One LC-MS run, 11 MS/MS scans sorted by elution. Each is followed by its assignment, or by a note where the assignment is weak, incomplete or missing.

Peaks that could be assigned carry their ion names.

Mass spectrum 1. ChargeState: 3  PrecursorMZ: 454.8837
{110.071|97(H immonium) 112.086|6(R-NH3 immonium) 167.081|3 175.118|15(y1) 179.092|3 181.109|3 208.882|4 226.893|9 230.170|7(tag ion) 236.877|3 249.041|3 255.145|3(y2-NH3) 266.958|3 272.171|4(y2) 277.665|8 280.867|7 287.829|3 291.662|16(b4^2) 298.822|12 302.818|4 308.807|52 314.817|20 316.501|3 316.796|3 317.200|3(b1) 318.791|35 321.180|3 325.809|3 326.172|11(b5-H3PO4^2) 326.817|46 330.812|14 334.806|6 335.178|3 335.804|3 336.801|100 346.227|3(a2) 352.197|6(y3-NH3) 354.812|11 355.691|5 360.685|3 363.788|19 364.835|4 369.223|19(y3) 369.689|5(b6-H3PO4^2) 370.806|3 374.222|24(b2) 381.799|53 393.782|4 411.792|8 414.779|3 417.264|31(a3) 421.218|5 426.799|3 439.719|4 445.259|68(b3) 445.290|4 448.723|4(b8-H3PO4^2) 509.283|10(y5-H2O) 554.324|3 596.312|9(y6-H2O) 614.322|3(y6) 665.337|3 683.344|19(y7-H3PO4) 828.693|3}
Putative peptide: [+229.1629]-SGAHS[+79.9663]SASPPR
Certainty: 0.70
Lower-ranked matches: [+229.1629]-SGAHSS[+79.9663]ASPPR [0.25]
The doubt is over which residue is modified.

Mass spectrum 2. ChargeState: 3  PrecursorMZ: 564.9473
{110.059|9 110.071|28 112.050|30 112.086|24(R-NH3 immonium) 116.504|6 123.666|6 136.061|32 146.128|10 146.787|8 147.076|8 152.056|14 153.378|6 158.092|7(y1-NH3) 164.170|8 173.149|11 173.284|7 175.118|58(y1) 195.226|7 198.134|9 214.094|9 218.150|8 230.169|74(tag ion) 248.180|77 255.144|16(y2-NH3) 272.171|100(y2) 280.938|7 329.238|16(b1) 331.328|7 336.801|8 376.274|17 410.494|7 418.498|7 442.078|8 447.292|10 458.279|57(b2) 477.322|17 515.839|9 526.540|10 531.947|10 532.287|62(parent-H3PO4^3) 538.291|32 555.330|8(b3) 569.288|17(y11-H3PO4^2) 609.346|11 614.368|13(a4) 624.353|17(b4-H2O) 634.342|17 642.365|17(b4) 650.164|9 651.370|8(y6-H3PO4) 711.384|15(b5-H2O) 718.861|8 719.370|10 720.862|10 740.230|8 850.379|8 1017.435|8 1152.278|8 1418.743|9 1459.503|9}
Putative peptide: [+229.1629]-VEPSSQSPGRS[+79.9663]PR
Certainty: 0.90
Lower-ranked matches: [+229.1629]-VEPSSQS[+79.9663]PGRSPR [0.05]
The doubt is over which residue is modified.

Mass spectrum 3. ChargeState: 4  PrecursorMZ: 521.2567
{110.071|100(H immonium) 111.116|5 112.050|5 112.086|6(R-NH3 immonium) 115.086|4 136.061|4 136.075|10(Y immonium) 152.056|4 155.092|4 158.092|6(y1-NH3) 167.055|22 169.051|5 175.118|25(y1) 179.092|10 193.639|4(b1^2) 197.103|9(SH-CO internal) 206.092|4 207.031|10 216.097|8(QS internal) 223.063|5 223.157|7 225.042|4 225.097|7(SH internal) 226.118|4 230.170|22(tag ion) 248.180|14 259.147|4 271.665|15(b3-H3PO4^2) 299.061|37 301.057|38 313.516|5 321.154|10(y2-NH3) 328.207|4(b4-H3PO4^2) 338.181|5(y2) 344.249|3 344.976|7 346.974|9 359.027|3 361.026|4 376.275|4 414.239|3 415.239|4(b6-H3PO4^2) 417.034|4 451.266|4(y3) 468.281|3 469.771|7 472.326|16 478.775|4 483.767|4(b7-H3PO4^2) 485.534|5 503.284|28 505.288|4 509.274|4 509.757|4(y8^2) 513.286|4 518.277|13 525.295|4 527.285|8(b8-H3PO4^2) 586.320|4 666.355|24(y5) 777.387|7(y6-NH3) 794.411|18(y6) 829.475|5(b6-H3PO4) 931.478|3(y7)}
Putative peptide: [+229.1629]-RSS[+79.9663]LSSHSHQSQIYR
Certainty: 0.60
Lower-ranked matches: [+229.1629]-RS[+79.9663]SLSSHSHQSQIYR [0.35]
The doubt is over which residue is modified.

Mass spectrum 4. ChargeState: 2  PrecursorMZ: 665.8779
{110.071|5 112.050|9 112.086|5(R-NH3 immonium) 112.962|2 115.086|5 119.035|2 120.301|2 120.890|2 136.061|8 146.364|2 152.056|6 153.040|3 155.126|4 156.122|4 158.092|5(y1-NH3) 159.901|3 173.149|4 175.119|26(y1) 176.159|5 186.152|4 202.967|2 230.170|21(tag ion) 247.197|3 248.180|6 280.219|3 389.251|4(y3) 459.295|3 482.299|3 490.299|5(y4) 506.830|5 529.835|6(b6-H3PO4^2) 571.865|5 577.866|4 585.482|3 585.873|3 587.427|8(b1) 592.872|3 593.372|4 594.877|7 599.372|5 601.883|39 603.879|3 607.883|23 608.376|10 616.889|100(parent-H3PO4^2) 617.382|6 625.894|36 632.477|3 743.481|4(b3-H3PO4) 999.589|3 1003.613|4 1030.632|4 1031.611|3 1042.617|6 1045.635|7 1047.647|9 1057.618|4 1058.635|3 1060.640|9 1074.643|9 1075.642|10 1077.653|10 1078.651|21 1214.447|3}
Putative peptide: [+229.1629]-K[+229.1629]SS[+79.9663]TTLR
Certainty: 0.65
Lower-ranked matches: [+229.1629]-K[+229.1629]S[+79.9663]STTLR [0.30]
The doubt is over which residue is modified.

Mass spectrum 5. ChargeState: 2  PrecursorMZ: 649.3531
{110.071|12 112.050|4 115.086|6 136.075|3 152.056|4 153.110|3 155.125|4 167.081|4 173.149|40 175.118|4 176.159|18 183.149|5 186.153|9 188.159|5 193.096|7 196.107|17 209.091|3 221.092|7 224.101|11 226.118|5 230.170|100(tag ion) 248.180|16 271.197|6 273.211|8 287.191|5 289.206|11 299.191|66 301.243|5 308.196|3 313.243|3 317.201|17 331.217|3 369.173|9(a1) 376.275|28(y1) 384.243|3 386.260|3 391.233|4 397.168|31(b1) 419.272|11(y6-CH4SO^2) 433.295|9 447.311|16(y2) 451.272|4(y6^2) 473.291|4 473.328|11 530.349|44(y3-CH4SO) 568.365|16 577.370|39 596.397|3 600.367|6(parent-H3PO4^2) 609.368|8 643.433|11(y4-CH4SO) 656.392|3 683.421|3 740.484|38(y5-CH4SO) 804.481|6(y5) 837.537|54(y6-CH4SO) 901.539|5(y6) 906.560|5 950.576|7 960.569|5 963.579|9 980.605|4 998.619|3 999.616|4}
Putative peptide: [+229.1629]-S[+79.9663]PPLM[+15.9949]AK[+229.1629]
Certainty: 0.90

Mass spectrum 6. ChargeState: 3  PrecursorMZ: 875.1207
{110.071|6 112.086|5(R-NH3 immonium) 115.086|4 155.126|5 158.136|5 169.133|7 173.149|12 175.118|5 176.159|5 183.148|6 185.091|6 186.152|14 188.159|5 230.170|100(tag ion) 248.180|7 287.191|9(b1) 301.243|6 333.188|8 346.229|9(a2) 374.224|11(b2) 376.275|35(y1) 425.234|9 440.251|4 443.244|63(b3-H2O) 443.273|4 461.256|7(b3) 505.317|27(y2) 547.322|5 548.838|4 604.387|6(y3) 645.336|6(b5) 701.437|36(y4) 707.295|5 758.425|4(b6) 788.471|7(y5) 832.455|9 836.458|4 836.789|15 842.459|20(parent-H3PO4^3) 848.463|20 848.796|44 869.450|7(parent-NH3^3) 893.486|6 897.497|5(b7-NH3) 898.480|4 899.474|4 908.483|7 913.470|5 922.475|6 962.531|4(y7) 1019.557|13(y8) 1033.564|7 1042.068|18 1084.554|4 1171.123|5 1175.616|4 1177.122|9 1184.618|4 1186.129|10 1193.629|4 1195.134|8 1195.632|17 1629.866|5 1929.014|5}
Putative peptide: [+229.1629]-GSSPSIRPIQGS[+79.9663]QGSSSPVEK[+229.1629]
Certainty: 0.80
Lower-ranked matches: [+229.1629]-GSS[+79.9663]PSIRPIQGSQGSSSPVEK[+229.1629] [0.20]
The doubt is over which residue is modified.

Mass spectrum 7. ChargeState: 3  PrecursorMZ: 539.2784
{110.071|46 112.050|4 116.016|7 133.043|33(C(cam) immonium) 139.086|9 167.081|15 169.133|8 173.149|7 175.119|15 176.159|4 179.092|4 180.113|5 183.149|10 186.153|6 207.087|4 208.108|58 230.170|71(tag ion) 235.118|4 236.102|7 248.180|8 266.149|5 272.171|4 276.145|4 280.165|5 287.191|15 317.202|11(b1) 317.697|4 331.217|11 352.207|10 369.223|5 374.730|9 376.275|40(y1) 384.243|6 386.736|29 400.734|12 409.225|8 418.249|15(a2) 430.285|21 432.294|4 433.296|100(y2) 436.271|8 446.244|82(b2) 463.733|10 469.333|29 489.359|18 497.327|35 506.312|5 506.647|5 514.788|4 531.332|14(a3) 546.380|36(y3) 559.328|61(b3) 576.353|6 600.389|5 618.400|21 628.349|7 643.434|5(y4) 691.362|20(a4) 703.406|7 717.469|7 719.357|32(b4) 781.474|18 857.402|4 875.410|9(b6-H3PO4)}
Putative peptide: [+229.1629]-SELC[+57.0215]SS[+79.9663]PLGK[+229.1629]
Certainty: 0.75
Lower-ranked matches: [+229.1629]-SELC[+57.0215]S[+79.9663]SPLGK[+229.1629] [0.25]
The doubt is over which residue is modified.

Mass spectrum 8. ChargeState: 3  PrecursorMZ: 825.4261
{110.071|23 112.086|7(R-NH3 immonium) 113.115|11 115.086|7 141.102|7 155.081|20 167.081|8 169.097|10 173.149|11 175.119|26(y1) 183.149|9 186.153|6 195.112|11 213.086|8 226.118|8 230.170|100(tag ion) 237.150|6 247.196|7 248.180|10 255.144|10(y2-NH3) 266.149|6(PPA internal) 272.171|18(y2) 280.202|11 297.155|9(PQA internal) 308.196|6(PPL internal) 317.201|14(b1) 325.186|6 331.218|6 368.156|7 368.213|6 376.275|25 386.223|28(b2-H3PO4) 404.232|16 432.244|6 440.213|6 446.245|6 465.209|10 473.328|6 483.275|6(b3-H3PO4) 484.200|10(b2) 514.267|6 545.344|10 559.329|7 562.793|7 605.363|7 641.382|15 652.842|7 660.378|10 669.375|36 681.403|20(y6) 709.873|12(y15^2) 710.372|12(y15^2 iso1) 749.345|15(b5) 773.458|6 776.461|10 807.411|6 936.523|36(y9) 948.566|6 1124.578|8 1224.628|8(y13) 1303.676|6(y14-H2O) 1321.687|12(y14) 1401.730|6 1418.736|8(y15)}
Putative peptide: [+229.1629]-SS[+79.9663]PPAPPLPPGSGSPGTPQALPR
Certainty: 0.95

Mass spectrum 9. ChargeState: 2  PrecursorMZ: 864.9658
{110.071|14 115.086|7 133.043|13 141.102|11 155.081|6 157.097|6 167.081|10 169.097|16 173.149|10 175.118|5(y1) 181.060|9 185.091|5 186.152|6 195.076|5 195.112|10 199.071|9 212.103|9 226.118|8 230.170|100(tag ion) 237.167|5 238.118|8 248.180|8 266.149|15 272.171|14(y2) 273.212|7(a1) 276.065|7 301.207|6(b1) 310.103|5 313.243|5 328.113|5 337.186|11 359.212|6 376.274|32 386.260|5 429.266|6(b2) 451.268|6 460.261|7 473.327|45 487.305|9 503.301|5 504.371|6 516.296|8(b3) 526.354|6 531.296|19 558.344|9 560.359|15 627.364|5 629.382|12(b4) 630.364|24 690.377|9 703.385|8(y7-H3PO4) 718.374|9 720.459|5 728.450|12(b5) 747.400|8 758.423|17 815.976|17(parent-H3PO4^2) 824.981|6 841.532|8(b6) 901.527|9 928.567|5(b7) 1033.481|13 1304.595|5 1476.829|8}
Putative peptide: [+229.1629]-AQSLVISPPAPS[+79.9663]PR
Certainty: 0.98

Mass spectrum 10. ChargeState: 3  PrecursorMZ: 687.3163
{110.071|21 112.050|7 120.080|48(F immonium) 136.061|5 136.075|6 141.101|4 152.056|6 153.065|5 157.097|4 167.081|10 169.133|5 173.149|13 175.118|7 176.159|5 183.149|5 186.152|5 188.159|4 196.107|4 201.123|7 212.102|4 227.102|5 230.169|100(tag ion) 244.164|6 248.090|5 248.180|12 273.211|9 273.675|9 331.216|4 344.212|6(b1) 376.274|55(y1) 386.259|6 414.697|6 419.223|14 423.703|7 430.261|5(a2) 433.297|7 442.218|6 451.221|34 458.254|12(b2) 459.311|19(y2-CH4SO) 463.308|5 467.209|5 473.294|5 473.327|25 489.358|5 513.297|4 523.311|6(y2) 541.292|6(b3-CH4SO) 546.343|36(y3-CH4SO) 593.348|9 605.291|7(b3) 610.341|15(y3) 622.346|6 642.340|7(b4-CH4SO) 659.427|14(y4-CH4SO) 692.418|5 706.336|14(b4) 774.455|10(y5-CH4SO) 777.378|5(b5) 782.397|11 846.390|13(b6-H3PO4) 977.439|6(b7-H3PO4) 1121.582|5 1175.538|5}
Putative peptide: [+229.1629]-NNM[+15.9949]TAS[+79.9663]MFDLSM[+15.9949]K[+229.1629]
Certainty: 0.99

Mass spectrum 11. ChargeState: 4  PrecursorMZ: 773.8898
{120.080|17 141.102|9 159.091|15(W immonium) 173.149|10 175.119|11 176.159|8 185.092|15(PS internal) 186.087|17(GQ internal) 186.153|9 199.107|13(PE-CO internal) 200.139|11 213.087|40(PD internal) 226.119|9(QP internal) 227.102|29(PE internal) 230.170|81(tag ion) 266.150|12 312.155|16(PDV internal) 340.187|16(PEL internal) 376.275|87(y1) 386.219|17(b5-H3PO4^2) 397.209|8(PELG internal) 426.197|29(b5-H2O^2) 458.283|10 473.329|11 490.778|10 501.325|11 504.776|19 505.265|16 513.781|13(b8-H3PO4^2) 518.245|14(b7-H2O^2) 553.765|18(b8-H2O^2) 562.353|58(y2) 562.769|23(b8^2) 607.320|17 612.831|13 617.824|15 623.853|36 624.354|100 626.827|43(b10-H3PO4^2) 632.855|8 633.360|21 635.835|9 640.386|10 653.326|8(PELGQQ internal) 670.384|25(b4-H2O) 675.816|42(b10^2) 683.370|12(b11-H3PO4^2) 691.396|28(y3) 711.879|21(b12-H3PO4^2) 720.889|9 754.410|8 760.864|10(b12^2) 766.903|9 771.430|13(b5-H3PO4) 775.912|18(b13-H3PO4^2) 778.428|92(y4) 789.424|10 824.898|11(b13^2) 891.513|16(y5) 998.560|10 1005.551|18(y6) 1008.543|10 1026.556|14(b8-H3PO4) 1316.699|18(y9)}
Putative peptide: [+229.1629]-RQSST[+79.9663]PSAPELGQQPDVNISEWK[+229.1629]
Certainty: 0.70
Lower-ranked matches: [+229.1629]-RQSS[+79.9663]TPSAPELGQQPDVNISEWK[+229.1629] [0.20]; [+229.1629]-RQS[+79.9663]STPSAPELGQQPDVNISEWK[+229.1629] [0.05]
The doubt is over which residue is modified.

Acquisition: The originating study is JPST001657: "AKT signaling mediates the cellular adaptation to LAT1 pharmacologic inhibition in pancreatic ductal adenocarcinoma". Species: Homo sapiens. Peptides were generated by digestion with trypsin. The experiment used Q Exactive as its mass spectrometer.